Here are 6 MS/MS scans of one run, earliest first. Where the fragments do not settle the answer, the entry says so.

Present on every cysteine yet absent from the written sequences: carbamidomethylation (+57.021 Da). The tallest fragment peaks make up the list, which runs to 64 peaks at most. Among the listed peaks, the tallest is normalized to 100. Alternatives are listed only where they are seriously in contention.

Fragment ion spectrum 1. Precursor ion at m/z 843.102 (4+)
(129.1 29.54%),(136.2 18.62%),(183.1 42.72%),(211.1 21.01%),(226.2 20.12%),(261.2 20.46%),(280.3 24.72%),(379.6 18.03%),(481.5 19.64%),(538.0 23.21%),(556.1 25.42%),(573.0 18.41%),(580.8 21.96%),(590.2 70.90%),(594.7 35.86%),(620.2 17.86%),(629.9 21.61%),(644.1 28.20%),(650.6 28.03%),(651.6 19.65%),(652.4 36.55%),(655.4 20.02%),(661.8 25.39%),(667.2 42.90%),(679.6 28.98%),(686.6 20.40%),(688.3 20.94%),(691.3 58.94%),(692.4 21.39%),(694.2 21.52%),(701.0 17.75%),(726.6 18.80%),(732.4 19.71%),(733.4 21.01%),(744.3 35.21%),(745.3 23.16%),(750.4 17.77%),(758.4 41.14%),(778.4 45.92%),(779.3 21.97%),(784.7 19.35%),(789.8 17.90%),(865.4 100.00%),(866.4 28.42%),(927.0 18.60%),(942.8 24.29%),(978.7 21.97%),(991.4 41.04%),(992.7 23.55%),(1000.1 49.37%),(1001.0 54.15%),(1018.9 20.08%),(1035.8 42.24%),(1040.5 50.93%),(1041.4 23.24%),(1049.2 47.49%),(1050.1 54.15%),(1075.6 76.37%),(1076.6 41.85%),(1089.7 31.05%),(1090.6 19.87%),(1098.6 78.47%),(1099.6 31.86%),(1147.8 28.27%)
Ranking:
  DFRHSDS(+79.97)YS(+79.97)ENETNHTNVPISSTGGTNNK at M+1, outside chance, 20%
  DFRHSDS(+79.97)Y(+79.97)SENETNHTNVPISSTGGTNNK at M+1, outside chance, 10%
  DFRHSDSY(+79.97)S(+79.97)ENETNHTNVPISSTGGTNNK at M+1, outside chance, 10%
  DFRHSDSYS(+79.97)ENET(+79.97)NHTNVPISSTGGTNNK at M+1, outside chance, 10%
Annotated peaks for the leading candidate:
129.1 → y1-H2O
136.2 → Y immonium
261.2 → y2
379.6 → b6++
590.2 → y6
691.3 → y7
692.4 → y7 13C
701.0 → b11-H3PO4++
758.4 → b6
778.4 → y8
779.3 → y8 13C
865.4 → y9
866.4 → y9 13C
927.0 → y18-H2O++ or b23+++
1075.6 → y11
1076.6 → y11 13C
1098.6 → b18-H3PO4++
1147.8 → b18++

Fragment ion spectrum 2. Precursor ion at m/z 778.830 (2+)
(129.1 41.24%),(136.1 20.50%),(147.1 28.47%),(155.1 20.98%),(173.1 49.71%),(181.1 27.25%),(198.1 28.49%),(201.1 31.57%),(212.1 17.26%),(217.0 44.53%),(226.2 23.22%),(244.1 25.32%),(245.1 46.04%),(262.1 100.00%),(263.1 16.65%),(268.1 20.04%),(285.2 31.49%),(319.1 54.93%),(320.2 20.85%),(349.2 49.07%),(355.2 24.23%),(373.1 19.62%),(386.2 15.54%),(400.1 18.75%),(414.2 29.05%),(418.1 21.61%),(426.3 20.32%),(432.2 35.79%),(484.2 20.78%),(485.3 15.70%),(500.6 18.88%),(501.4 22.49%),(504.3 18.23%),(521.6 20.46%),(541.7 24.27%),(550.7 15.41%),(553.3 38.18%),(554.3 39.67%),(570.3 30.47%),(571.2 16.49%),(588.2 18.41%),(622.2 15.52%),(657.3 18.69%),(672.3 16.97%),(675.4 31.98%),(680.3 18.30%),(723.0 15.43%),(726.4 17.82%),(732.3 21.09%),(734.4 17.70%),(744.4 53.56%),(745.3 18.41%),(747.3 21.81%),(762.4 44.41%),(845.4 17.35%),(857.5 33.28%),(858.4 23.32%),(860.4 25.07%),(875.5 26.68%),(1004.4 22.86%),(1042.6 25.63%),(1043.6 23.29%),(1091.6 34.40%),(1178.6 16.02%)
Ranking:
  M(+15.99)NSSFLSSSS(+79.97)IGDK at M+1, uncertain, 55%
  M(+15.99)NSSFLSSS(+79.97)SIGDK at M+1, outside chance, 25%
  M(+15.99)NSSFLSS(+79.97)SSIGDK at M+1, outside chance, 10%
Annotated peaks for the leading candidate:
129.1 → y1-H2O
147.1 → y1
244.1 → b2-H2O or y2-H2O
245.1 → b2-NH3 or y2-NH3
262.1 → y2 or b2
319.1 → y3
349.2 → b3
414.2 → y4-H2O
418.1 → b4-H2O
432.2 → y4
588.2 → y6-H3PO4
675.4 → y7-H3PO4
762.4 → y8-H3PO4
860.4 → y8
875.5 → y9-H3PO4

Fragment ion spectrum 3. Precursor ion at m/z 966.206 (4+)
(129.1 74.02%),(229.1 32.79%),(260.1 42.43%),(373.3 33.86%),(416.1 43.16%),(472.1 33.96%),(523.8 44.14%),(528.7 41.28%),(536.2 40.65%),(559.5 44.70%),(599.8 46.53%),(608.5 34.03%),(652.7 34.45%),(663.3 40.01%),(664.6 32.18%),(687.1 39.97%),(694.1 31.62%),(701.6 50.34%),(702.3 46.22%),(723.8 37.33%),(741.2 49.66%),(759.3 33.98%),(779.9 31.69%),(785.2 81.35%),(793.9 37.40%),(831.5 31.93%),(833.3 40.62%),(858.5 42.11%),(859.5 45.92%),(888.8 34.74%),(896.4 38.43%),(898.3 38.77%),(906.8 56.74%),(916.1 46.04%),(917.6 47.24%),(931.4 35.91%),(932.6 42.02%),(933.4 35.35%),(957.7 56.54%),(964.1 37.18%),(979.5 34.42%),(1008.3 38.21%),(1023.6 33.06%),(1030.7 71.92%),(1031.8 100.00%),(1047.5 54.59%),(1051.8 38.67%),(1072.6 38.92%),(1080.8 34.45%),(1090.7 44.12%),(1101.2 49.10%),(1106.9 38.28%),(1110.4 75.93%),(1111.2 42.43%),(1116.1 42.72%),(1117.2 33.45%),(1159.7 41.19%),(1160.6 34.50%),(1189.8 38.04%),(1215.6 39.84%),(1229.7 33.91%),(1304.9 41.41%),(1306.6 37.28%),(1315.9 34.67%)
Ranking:
  RYS(+79.97)NTTINNANGGTSAGSTTGAALSRS(+79.97)PSNQQYLLK at M+1, outside chance, 35%
  RYSNT(+79.97)TINNANGGTSAGSTTGAALSRS(+79.97)PSNQQYLLK at M+1, outside chance, 15%
  RYS(+79.97)NTTINNANGGTSAGSTTGAALS(+79.97)RSPSNQQYLLK at M+1, outside chance, 10%
  RY(+79.97)SNTTINNANGGTSAGSTTGAALSRS(+79.97)PSNQQYLLK at M+1, outside chance, 5%
Annotated peaks for the leading candidate:
129.1 → a1 or y1-H2O
260.1 → y2
373.3 → y3
536.2 → y4
559.5 → b10-H3PO4++
608.5 → b10++
664.6 → y5
694.1 → b12++
701.6 → y19+++
702.3 → b5
906.8 → y7 or y27+++
932.6 → b8-H3PO4
1008.3 → y18++
1051.8 → y19++
1090.7 → y9
1215.6 → b10

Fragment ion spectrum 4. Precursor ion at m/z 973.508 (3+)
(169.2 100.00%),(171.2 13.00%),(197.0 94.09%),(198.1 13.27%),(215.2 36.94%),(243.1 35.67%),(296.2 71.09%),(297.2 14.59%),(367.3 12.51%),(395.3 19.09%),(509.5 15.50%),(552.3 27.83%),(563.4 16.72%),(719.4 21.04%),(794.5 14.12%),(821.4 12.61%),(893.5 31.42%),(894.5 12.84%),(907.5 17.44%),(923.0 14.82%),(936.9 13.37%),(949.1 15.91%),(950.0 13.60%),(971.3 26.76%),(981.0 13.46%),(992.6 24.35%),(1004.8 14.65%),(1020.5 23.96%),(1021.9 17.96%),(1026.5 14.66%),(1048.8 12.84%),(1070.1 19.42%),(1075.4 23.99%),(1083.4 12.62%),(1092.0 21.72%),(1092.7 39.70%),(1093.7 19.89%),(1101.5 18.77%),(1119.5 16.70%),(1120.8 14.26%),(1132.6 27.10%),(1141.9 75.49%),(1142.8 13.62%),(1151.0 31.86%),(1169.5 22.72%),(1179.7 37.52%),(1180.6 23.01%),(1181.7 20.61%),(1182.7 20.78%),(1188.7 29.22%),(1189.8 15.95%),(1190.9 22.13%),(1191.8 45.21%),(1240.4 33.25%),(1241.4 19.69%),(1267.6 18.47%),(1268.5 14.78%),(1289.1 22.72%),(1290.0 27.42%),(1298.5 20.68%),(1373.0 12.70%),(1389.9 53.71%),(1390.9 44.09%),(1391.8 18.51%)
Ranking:
  LEPVVVNQPNRTT(+79.97)PLSANSTGVSSLTR at M+1, favoured, 75%
  LEPVVVNQPNRT(+79.97)TPLSANSTGVSSLTR at M+1, outside chance, 10%
Annotated peaks for the leading candidate:
215.2 → a2
243.1 → b2
563.4 → y5
719.4 → y7
907.5 → y9
949.1 → b17++
971.3 → y19-H3PO4++ or y18++
1092.7 → y11
1093.7 → y11 13C
1179.7 → y12
1180.6 → y12 13C
1190.9 → y22++
1240.4 → y23++
1290.0 → y24++
1389.9 → y14
1390.9 → y14 13C

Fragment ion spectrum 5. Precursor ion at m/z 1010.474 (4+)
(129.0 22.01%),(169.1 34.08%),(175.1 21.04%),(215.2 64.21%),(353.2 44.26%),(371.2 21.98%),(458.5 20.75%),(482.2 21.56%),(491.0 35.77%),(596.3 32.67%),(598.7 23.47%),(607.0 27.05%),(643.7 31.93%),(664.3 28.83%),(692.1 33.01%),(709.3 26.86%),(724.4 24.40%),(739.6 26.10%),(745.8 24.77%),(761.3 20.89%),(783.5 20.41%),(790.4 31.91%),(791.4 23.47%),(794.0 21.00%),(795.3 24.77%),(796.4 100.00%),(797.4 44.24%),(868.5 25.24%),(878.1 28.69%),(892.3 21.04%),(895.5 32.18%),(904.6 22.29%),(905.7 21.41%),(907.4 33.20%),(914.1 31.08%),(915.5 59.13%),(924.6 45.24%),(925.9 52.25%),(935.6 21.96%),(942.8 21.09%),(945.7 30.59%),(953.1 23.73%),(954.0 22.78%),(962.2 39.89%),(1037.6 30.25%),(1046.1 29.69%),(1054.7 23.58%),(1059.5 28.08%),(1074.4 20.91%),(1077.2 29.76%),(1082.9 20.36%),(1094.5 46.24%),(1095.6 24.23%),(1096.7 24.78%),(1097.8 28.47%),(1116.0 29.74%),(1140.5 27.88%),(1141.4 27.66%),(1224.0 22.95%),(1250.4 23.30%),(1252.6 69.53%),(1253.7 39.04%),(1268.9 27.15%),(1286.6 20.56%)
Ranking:
  EIQEALS(+79.97)EKPTREPT(+79.97)PS(+79.97)VKTEPVGTGLQSYLEER, outside chance, 25%
  EIQEALS(+79.97)EKPTREPT(+79.97)PSVKT(+79.97)EPVGTGLQSYLEER, outside chance, 10%
  EIQEALS(+79.97)EKPT(+79.97)REPT(+79.97)PSVKTEPVGTGLQSYLEER, outside chance, 10%
  EIQEALSEKPTREPT(+79.97)PS(+79.97)VKT(+79.97)EPVGTGLQSYLEER, outside chance, 10%
Annotated peaks for the leading candidate:
175.1 → y1
215.2 → a2
353.2 → b3-H2O
371.2 → b3
482.2 → b4-H2O
692.1 → y18+++
709.3 → y5
796.4 → y6
797.4 → y6 13C
907.4 → y7-NH3
924.6 → y7
935.6 → b15++
945.7 → y24+++
1037.6 → y8
1094.5 → y9
1095.6 → y9 13C
1252.6 → y11
1253.7 → y11 13C

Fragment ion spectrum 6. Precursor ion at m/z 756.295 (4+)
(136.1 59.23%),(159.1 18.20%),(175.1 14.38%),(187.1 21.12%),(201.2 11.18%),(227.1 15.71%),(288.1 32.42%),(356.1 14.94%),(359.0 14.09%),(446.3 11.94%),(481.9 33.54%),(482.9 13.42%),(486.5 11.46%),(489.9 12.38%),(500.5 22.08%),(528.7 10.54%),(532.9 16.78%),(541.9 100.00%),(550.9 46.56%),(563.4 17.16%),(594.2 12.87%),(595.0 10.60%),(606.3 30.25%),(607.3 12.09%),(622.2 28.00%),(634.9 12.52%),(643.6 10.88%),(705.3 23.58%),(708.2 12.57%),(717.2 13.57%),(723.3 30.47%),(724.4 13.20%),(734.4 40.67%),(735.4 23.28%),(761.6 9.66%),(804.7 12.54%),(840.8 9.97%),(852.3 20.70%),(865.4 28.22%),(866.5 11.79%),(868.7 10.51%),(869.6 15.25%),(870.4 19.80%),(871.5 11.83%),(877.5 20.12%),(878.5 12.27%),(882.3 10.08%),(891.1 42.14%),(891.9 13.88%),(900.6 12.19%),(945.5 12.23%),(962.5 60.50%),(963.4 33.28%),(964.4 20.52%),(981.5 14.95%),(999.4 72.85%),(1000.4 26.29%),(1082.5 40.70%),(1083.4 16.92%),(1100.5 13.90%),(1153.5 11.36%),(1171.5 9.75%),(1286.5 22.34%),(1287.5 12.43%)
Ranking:
  S(+79.97)DEEHTFETADAGSS(+79.97)ATYPMQCSALR at M+1, outside chance, 25%
  S(+79.97)DEEHTFETADAGS(+79.97)SATYPMQCSALR at M+1, outside chance, 20%
  S(+79.97)DEEHTFET(+79.97)ADAGSSATYPMQCSALR at M+1, outside chance, 10%
  S(+79.97)DEEHT(+79.97)FETADAGSSATYPMQCSALR at M+1, outside chance, 10%
Annotated peaks for the leading candidate:
136.1 → Y immonium
175.1 → y1
288.1 → y2
446.3 → y4
481.9 → y8++
563.4 → y9++
606.3 → y5
607.3 → y5 13C
734.4 → y6
735.4 → y6 13C
804.7 → y14++
865.4 → y7
866.5 → y7 13C
962.5 → y8
963.4 → y8 13C
981.5 → b18-H3PO4++
999.4 → y19-H3PO4++

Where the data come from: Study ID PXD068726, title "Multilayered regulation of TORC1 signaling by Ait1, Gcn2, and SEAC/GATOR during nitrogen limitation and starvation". This sample is of Saccharomyces cerevisiae origin. The study examines how the TORC1 regulators Ait1, Gcn2 and SEAC/GATOR tune TORC1 signalling in budding yeast as cells shift from glutamine to proline medium and then to complete nitrogen starvation. Phosphoproteomics, with total protein measured from the enrichment flow-through, is compared across mutant strains and nitrogen conditions. The digestion used trypsin. The mass spectrometer was Orbitrap Fusion Lumos. Expect fragment mass errors of up to 0.5 m/z.